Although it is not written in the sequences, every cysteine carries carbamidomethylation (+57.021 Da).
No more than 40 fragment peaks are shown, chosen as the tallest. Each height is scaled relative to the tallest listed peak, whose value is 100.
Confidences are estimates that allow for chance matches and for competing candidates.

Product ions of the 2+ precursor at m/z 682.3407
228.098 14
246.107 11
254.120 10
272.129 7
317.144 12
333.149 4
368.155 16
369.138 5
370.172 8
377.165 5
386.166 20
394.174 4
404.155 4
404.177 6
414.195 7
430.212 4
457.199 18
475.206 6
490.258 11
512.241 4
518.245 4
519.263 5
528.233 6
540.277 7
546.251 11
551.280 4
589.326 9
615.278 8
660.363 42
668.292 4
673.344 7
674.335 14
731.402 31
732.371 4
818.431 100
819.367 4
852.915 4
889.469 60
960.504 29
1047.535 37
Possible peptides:
* SSAASAASAAVDTVR, 0.99
Chemical formula: C54H94N18O23
Calculated monoisotopic mass: 1362.6739 Da
Error: -5.2 ppm
Matched intensity: 77%
Bonds covered: 9 of 14
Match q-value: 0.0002
Protein: Malate dehydrogenase (mdh, B2UKY5)
Species: Akkermansia muciniphila
Fragment annotation:
228.098 14 b(3)-H2O
246.107 11 b(3)
254.120 10 ?
272.129 7 ?
317.144 12 b(4)
333.149 4 ?
368.155 16 ?
369.138 5 ?
370.172 8 ?
377.165 5 ?
386.166 20 b(5)-H2O
394.174 4 ?
404.155 4 ?
404.177 6 b(5)
414.195 7 ?
430.212 4 ?
457.199 18 b(6)-H2O
475.206 6 b(6)
490.258 11 y(4)
512.241 4 ?
518.245 4 ?
519.263 5 ?
528.233 6 b(7)-H2O
540.277 7 ?
546.251 11 b(7)
551.280 4 y(12)-NH3++
589.326 9 y(5)
615.278 8 ?
660.363 42 y(6)
668.292 4 ?
673.344 7 p-H2O++
674.335 14 ?
731.402 31 y(7)
732.371 4 ?
818.431 100 y(8)
819.367 4 ?
852.915 4 ?
889.469 60 y(9)
960.504 29 y(10)
1047.535 37 y(11)

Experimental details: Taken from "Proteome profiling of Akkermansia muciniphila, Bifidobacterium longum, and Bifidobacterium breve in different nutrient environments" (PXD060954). The biological source of the sample is Akkermansia muciniphila ATCC BAA-835. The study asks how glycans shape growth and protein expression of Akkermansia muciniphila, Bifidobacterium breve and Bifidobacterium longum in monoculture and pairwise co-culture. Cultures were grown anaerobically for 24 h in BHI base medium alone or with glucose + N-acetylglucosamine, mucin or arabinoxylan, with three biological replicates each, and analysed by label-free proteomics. Experimental condition: strain: ATCC BAA-835; treatment: monoculture; medium: BHI base medium; material: cell pellet; time: 24 h. Protein digestion was performed with trypsin. Measurements were performed with timsTOF Pro as the instrument.